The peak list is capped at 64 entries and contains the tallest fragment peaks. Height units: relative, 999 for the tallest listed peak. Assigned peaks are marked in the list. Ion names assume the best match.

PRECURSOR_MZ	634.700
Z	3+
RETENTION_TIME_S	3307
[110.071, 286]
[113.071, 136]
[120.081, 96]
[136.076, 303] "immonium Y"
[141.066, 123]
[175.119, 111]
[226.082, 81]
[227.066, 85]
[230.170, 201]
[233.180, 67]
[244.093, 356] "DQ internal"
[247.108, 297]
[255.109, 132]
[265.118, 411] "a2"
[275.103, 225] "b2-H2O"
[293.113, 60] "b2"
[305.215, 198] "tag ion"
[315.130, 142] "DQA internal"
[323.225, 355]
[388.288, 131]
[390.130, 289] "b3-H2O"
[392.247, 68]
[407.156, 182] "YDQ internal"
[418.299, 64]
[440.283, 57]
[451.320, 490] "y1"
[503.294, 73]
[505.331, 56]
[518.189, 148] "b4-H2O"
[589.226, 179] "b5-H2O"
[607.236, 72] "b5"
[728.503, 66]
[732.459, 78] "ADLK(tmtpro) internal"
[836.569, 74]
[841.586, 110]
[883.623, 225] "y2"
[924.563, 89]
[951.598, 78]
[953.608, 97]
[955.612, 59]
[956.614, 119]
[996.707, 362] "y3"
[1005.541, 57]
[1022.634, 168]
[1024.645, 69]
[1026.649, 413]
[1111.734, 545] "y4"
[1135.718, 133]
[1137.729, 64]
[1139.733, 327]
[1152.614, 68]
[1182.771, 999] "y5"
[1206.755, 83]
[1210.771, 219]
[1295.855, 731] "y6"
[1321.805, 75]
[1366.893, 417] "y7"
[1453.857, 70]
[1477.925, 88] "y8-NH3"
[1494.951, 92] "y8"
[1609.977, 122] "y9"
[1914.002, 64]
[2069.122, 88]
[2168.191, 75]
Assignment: EYDQALADLK(tmtpro)K(tmtpro), probability 99%
Formula: C73[13C]14H142N16[15N]4O26; Theoretical neutral mass: 1901.0755 Da; Explained intensity: 57%; Backbone bonds with an ion: 9 of 10

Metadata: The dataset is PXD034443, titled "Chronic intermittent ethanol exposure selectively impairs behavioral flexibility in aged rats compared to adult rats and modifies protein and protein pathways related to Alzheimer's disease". Sample origin: Rattus norvegicus. Sample details: material: hippocampus; time: young adult (8 weeks old at start); tmt mix: ethanol gavage and water gavage rats; fraction: 21. Cleavage enzyme: trypsin. Spectra from Q Exactive HF.